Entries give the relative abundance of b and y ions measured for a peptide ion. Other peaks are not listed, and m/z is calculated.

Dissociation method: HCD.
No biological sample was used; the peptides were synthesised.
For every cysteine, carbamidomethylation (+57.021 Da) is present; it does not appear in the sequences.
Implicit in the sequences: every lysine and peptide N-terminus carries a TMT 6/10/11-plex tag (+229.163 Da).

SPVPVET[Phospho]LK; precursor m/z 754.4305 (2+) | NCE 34
BEGIN PEAKS
  (317.2022, 100%) "b1"
  (376.2757, 70%) "y1"
  (414.2550, 4%) "b2"
  (489.3598, 54%) "y2"
  (498.2724, 9%) "y6++"
  (513.3234, 93%) "b3"
  (610.3762, 2%) "b4"
  (709.4446, 16%) "b5"
  (838.4872, 15%) "b6"
  (995.5376, 11%) "y6"
  (1191.6588, 5%) "y8"
END PEAKS

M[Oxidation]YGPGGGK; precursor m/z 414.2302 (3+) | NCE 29
BEGIN PEAKS
  (322.7001, 60%) "y5++"
  (351.2108, 12%) "y6++"
  (376.2757, 11%) "y1"
  (433.2972, 25%) "y2"
  (490.3187, 44%) "y3"
  (540.2689, 27%) "b2"
  (547.3401, 100%) "y4"
  (597.2904, 22%) "b3"
  (644.3929, 36%) "y5"
  (701.4144, 10%) "y6"
END PEAKS

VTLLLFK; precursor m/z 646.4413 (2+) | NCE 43
BEGIN PEAKS
  (329.2386, 79%) "b1"
  (376.2757, 65%) "y1"
  (430.2863, 88%) "b2"
  (523.3442, 82%) "y2"
  (543.3704, 98%) "b3"
  (636.4282, 55%) "y3"
  (656.4544, 100%) "b4"
  (749.5123, 34%) "y4"
  (769.5385, 36%) "b5"
  (862.5963, 14%) "y5"
  (916.6069, 8%) "b6"
  (963.6440, 22%) "y6"
END PEAKS

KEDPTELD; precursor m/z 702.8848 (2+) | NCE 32
BEGIN PEAKS
  (134.0448, 3%) "y1"
  (247.1288, 5%) "y2"
  (464.7788, 5%) "b4++"
  (515.3027, 20%) "b5++"
  (574.2719, 10%) "y5"
  (579.8240, 100%) "b6++"
  (587.4281, 3%) "b1"
  (636.3660, 38%) "b7++"
  (716.4707, 3%) "b2"
  (831.4976, 20%) "b3"
  (1158.6406, 3%) "b6"
END PEAKS

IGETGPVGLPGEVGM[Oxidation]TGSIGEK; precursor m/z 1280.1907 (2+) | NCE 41
BEGIN PEAKS
  (343.2543, 67%) "b1"
  (376.2757, 95%) "y1"
  (400.2757, 43%) "b2"
  (505.3183, 21%) "y2"
  (529.3184, 100%) "b3"
  (562.3398, 100%) "y3"
  (630.3660, 58%) "b4"
  (675.4238, 30%) "y4"
  (687.3875, 79%) "b5"
  (762.4559, 16%) "y5"
  (784.4402, 17%) "b6"
  (819.4774, 57%) "y6"
  (883.5087, 40%) "b7"
  (920.5250, 19%) "y7"
  (940.5301, 86%) "b8"
  (1053.6141, 38%) "b9"
  (1124.5819, 2%) "y9"
  (1207.6884, 2%) "b11"
  (1336.7310, 5%) "b12"
  (1435.7994, 1%) "b13"
  (1492.8209, 2%) "b14"
END PEAKS

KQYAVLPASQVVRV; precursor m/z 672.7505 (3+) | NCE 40
BEGIN PEAKS
  (274.1874, 8%) "y2"
  (358.2470, 12%) "b2++"
  (373.2558, 6%) "y3"
  (428.2560, 4%) "y8++"
  (439.7787, 31%) "b3++"
  (472.3242, 4%) "y4"
  (475.2972, 100%) "b4++"
  (524.8314, 79%) "b5++"
  (581.3734, 64%) "b6++"
  (600.3828, 3%) "y5"
  (629.8998, 2%) "b7++"
  (665.4184, 10%) "b8++"
  (687.4148, 7%) "y6"
  (708.9344, 7%) "b9++"
  (715.4867, 2%) "b2"
  (758.4519, 9%) "y7"
  (772.9637, 5%) "b10++"
  (822.4979, 1%) "b11++"
  (855.5047, 42%) "y8"
  (872.0321, 2%) "b12++"
  (878.5500, 3%) "b3"
  (949.5871, 7%) "b4"
  (968.5887, 14%) "y9"
  (1048.6555, 5%) "b5"
  (1067.6571, 6%) "y10"
  (1138.6942, 5%) "y11"
  (1161.7396, 4%) "b6"
  (1301.7576, 3%) "y12"
END PEAKS

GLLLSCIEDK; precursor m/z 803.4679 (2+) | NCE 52
BEGIN PEAKS
  (287.1917, 100%) "b1"
  (376.2757, 20%) "y1"
  (400.2757, 72%) "b2"
  (491.3027, 3%) "y2"
  (513.3598, 28%) "b3"
  (620.3453, 2%) "y3"
  (626.4438, 6%) "b4"
  (713.4759, 3%) "b5"
END PEAKS

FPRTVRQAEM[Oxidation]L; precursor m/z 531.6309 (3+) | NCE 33
BEGIN PEAKS
  (132.1019, 67%) "y1"
  (279.1373, 33%) "y2"
  (315.6999, 100%) "b3++"
  (366.2237, 22%) "b4++"
  (377.2386, 44%) "b1"
  (493.8085, 67%) "b6++"
  (593.3563, 22%) "b8++"
  (608.8270, 11%) "y10++"
  (657.8776, 56%) "b9++"
  (731.3953, 11%) "b10++"
  (963.4928, 22%) "y8"
END PEAKS

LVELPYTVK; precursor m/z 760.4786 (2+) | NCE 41
BEGIN PEAKS
  (343.2543, 62%) "b1"
  (376.2757, 44%) "y1"
  (442.3227, 39%) "b2"
  (475.3441, 19%) "y2"
  (571.3653, 100%) "b3"
  (576.3918, 22%) "y3"
  (684.4493, 29%) "b4"
  (739.4551, 7%) "y4"
  (781.5021, 3%) "b5"
  (836.5079, 42%) "y5"
  (944.5654, 3%) "b6"
  (949.5920, 6%) "y6"
  (1045.6132, 2%) "b7"
  (1078.6345, 3%) "y7"
  (1177.7030, 3%) "y8"
END PEAKS